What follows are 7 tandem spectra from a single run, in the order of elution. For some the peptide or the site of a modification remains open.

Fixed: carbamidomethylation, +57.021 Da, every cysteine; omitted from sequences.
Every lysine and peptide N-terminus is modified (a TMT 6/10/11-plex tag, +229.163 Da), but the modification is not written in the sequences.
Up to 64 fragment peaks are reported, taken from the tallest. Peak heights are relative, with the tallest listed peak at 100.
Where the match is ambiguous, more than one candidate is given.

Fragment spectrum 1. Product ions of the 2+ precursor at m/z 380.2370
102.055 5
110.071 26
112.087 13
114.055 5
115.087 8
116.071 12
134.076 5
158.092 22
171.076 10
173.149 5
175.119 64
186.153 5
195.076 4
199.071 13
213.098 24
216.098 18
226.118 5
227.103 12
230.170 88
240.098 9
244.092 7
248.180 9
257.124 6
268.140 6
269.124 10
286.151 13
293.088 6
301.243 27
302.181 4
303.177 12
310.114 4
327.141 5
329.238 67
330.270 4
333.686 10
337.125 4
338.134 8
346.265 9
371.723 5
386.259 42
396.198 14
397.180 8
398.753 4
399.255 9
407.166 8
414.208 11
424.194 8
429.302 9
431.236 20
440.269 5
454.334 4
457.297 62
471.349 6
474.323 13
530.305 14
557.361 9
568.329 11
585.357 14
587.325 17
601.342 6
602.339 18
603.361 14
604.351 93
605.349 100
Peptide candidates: unidentified

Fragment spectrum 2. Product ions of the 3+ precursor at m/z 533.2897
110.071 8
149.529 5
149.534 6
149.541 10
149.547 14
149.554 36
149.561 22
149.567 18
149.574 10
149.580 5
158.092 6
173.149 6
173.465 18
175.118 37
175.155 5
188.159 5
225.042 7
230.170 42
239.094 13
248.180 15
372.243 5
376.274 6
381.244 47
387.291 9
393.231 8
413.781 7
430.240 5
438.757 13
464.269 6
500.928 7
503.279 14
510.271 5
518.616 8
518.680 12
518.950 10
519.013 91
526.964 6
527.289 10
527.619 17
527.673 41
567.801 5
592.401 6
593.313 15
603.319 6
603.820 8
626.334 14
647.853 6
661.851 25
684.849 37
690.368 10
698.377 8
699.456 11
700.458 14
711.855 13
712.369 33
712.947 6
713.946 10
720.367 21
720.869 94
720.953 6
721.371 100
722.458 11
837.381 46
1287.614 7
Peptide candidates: unidentified

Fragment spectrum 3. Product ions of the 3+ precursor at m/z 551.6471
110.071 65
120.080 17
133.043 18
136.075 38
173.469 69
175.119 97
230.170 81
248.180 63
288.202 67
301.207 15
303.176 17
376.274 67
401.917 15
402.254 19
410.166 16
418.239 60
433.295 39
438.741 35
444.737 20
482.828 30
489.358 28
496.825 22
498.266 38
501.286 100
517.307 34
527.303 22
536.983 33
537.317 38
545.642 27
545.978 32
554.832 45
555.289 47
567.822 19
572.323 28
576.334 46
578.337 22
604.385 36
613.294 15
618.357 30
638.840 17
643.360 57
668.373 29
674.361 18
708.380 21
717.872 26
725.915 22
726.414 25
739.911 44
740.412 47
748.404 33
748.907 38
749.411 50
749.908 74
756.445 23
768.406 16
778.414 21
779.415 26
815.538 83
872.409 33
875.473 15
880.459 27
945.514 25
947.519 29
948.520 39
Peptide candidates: {"AAEAALTAARPPER": 0.85}
Protein: non-specific serine/threonine protein kinase (CTHT_0023350, G0S4S4); Protein's organism: Chaetomium thermophilum; Residues whose order the peaks leave open: A2-E3, T7-R10, P11-E13
Ions assigned:
110.071 65 unknown
120.080 17 unknown
133.043 18 unknown
136.075 38 unknown
173.469 69 unknown
175.119 97 y1
230.170 81 whole tag
248.180 63 unknown
288.202 67 unknown
301.207 15 b1
303.176 17 unknown
376.274 67 unknown
401.917 15 unknown
402.254 19 unknown
410.166 16 unknown
418.239 60 unknown
433.295 39 unknown
438.741 35 unknown
444.737 20 unknown
482.828 30 unknown
489.358 28 unknown
496.825 22 unknown
498.266 38 y4
501.286 100 b3
517.307 34 unknown
527.303 22 unknown
536.983 33 unknown
537.317 38 unknown
545.642 27 prec-H2O^3+
545.978 32 prec-H2O^3+ isotope
554.832 45 unknown
555.289 47 unknown
567.822 19 y11-H2O^2+
572.323 28 b4
576.334 46 unknown
578.337 22 b10^2+
604.385 36 unknown
613.294 15 unknown
618.357 30 unknown
638.840 17 unknown
643.360 57 b5
668.373 29 unknown
674.361 18 unknown
708.380 21 y6-NH3
717.872 26 unknown
725.915 22 unknown
726.414 25 unknown
739.911 44 b13^2+
740.412 47 b13^2+ isotope
748.404 33 unknown
748.907 38 unknown
749.411 50 unknown
749.908 74 unknown
756.445 23 b6
768.406 16 unknown
778.414 21 unknown
779.415 26 y7-NH3
815.538 83 unknown
872.409 33 unknown
875.473 15 unknown
880.459 27 y8-NH3
945.514 25 unknown
947.519 29 unknown
948.520 39 unknown

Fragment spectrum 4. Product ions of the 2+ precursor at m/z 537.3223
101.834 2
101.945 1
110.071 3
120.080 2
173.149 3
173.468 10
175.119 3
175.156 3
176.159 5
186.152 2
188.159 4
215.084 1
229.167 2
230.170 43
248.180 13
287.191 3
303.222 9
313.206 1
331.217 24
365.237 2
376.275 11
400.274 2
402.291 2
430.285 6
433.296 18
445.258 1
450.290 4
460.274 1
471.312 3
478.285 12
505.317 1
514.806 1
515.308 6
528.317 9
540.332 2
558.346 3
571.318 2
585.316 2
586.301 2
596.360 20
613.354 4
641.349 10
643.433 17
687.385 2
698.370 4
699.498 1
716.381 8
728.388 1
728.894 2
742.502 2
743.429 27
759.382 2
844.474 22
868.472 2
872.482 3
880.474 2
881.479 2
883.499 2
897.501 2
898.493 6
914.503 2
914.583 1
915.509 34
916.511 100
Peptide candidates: none found

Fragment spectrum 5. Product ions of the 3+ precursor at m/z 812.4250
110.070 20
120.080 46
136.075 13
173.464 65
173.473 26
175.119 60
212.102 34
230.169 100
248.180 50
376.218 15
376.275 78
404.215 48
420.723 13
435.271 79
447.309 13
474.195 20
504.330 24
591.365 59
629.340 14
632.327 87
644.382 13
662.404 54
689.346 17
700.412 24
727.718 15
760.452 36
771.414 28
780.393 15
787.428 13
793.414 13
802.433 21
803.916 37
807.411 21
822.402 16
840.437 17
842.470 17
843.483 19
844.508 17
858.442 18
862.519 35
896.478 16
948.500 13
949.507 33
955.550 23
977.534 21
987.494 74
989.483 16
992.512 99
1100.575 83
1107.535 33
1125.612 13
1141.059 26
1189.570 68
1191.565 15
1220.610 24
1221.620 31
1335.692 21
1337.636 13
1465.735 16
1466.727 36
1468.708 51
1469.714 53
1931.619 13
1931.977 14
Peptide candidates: {"NPTSAASELPNFDSLASQK": 0.90}
Protein: Putative chitin synthase regulatory factor (CTHT_0014410, G0S1Q2); Protein's organism: Chaetomium thermophilum; Residues whose order the peaks leave open: N1-S4, P10-F12, S14-L15
Ions assigned:
110.070 20 unknown
120.080 46 imm. F
136.075 13 unknown
173.464 65 unknown
173.473 26 unknown
175.119 60 unknown
212.102 34 unknown
230.169 100 whole tag
248.180 50 unknown
376.218 15 unknown
376.275 78 y1
404.215 48 unknown
420.723 13 unknown
435.271 79 unknown
447.309 13 unknown
474.195 20 int(PNFD)
504.330 24 y2
591.365 59 y3
629.340 14 b4
632.327 87 unknown
644.382 13 y4-H2O
662.404 54 y4
689.346 17 unknown
700.412 24 unknown
727.718 15 unknown
760.452 36 unknown
771.414 28 b6
780.393 15 unknown
787.428 13 unknown
793.414 13 unknown
802.433 21 unknown
803.916 37 unknown
807.411 21 unknown
822.402 16 unknown
840.437 17 b7-H2O
842.470 17 unknown
843.483 19 unknown
844.508 17 y6-H2O
858.442 18 b7
862.519 35 y6
896.478 16 unknown
948.500 13 unknown
949.507 33 unknown
955.550 23 unknown
977.534 21 y7
987.494 74 b8
989.483 16 y17-NH3^2+
992.512 99 unknown
1100.575 83 b9
1107.535 33 unknown
1125.612 13 unknown
1141.059 26 unknown
1189.570 68 unknown
1191.565 15 unknown
1220.610 24 unknown
1221.620 31 y9-NH3
1335.692 21 y10
1337.636 13 unknown
1465.735 16 unknown
1466.727 36 unknown
1468.708 51 unknown
1469.714 53 unknown
1931.619 13 unknown
1931.977 14 b17

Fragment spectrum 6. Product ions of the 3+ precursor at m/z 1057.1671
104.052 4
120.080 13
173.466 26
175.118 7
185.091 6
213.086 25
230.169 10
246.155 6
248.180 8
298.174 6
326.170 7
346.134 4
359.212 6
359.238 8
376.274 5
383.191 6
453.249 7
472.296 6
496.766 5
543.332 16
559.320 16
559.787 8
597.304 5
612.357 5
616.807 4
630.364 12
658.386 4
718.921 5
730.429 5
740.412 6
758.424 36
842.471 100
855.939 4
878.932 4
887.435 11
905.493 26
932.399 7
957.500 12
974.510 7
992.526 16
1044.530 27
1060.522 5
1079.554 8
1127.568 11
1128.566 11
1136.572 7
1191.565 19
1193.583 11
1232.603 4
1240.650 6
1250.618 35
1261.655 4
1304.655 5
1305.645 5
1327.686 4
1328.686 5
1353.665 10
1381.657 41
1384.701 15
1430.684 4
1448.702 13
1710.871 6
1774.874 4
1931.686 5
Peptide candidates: no confident match

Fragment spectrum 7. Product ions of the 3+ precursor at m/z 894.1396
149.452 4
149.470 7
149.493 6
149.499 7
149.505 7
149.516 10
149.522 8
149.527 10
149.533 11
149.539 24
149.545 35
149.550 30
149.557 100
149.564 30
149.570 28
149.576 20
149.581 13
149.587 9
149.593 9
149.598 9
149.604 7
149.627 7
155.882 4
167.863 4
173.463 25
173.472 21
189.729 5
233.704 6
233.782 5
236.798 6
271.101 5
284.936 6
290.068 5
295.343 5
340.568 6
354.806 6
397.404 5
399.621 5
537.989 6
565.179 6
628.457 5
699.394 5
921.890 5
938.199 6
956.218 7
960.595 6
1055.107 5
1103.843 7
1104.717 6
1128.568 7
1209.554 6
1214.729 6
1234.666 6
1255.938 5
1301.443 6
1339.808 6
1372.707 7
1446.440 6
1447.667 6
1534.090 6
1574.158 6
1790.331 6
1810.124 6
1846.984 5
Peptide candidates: not identified

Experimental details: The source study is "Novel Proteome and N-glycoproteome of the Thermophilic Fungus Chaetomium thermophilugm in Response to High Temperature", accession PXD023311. The origin of the sample is Thermochaetoides thermophila. Sample details: strain: CGMCC 3.17990; material: mycelium; medium: CCM medium; time: 3 days growth; temperature: 30, 50 and 55 °C mixed in one TMT set; fraction: 4. The digest was prepared with trypsin. Note that the data were acquired on Q Exactive Plus with HCD fragmentation.